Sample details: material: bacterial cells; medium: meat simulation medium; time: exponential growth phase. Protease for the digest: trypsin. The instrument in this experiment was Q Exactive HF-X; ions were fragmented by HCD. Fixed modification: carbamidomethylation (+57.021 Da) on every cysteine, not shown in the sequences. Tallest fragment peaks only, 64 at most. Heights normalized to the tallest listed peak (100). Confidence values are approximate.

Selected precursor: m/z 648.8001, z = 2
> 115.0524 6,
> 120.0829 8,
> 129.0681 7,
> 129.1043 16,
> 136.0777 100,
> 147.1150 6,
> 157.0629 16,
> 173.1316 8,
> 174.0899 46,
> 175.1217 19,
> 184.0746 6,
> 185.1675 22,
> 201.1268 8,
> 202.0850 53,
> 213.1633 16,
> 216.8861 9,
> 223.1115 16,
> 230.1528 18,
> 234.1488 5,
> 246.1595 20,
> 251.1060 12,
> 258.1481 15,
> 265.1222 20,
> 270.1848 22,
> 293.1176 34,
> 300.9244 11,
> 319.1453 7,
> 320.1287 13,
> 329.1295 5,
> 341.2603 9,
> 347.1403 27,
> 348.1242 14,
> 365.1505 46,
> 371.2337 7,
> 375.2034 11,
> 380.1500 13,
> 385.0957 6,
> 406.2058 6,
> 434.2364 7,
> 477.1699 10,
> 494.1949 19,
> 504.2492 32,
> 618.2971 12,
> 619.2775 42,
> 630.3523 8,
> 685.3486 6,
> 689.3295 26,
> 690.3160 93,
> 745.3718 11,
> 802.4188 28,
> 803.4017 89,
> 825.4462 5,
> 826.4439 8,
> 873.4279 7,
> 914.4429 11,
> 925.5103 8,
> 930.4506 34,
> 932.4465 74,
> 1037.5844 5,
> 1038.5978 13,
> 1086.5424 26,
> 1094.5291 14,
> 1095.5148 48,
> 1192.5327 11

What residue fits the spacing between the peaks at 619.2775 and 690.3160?
That is a gap of 71.0385, so it matches alanine (A) (residue mass 71.0371).

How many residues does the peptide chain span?
11 residues long.

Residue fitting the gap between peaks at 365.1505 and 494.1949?
The residue matching the gap of 129.0444 is glutamate (E), residue mass 129.0426.

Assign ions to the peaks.
175.1217: y1 | 246.1595: y2 | 375.2034: y3 | 504.2492: y4 | 619.2775: y5 | 690.3160: y6 | 803.4017: y7 | 932.4465: y8 | 1095.5148: y9 | 202.0850: b2 | 365.1505: b3 | 494.1949: b4 | 914.4429: y8-H2O | 184.0746: b2-H2O | 347.1403: b3-H2O | 348.1242: b3-NH3 | 477.1699: b4-NH3 | 174.0899: a2 | 223.1115: internal-SY-CO | 251.1060: internal-SY | 265.1222: internal-YE-CO | 293.1176: internal-YE | 380.1500: internal-SYE | 406.2058: internal-YEL | 136.0777: imm(Y)

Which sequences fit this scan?
NSYELAN(+0.98)EEAR
P(correct): 98%

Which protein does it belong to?
Aldehyde-alcohol dehydrogenase (adhE, A0AAW9JXB7, Carnobacterium maltaromaticum), residues 697 to 707.